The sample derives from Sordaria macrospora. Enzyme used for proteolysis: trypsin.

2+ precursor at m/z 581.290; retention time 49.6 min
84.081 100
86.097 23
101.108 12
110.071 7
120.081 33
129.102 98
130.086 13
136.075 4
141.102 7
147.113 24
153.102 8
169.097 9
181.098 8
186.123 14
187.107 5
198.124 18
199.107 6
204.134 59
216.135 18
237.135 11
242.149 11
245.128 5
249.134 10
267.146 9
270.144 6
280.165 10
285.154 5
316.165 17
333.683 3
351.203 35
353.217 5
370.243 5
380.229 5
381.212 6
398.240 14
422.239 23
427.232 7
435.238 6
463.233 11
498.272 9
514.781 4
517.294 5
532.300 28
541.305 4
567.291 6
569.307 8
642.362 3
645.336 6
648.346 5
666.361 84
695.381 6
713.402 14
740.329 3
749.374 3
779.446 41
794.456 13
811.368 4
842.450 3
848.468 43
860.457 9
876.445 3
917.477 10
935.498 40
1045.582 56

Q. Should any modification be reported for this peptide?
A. Yes, as follows: phosphorylation on S3.

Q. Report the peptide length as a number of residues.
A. Residue count: 10.

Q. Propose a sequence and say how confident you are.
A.
1. KSS[Phospho]LPFAFGK (very strong)

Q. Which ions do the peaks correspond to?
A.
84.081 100 imm(K-NH3)
86.097 23 imm(L/I)
101.108 12 a1+
110.071 7 none
120.081 33 imm(F)
129.102 98 y1-H2O+
130.086 13 y1-NH3+
136.075 4 none
141.102 7 none
147.113 24 y1+
153.102 8 none
169.097 9 none
181.098 8 none
186.123 14 y2-H2O+
187.107 5 y2-NH3+
198.124 18 b2-H2O+
199.107 6 b2-NH3+
204.134 59 y2+
216.135 18 b2+
237.135 11 none
242.149 11 none
245.128 5 int(PF)
249.134 10 none
267.146 9 none
270.144 6 none
280.165 10 none
285.154 5 y5++
316.165 17 int(PFA)
333.683 3 y6++
351.203 35 y3+
353.217 5 none
370.243 5 none
380.229 5 none
381.212 6 none
398.240 14 b4-H3PO4+
422.239 23 y4+
427.232 7 none
435.238 6 none
463.233 11 int(PFAF)
498.272 9 none
514.781 4 none
517.294 5 none
532.300 28 prec-H3PO4++
541.305 4 none
567.291 6 none
569.307 8 y5+
642.362 3 b6-H3PO4+
645.336 6 none
648.346 5 none
666.361 84 y6+
695.381 6 none
713.402 14 b7-H3PO4+
740.329 3 b6+
749.374 3 none
779.446 41 y7+
794.456 13 none
811.368 4 b7+
842.450 3 none
848.468 43 y8-H3PO4+
860.457 9 b8-H3PO4+
876.445 3 none
917.477 10 b9-H3PO4+
935.498 40 y9-H3PO4+
1045.582 56 none

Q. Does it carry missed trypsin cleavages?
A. Missed cleavages: 1; C-terminal to K1.

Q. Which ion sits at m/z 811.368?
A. m/z 811.368 represents b7+, namely the first 7 residues (KSSLPFA), charge 1+.

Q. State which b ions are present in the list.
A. b2, b6 and b7.

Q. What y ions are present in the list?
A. y1, y2, y3, y4, y5, y6 and y7.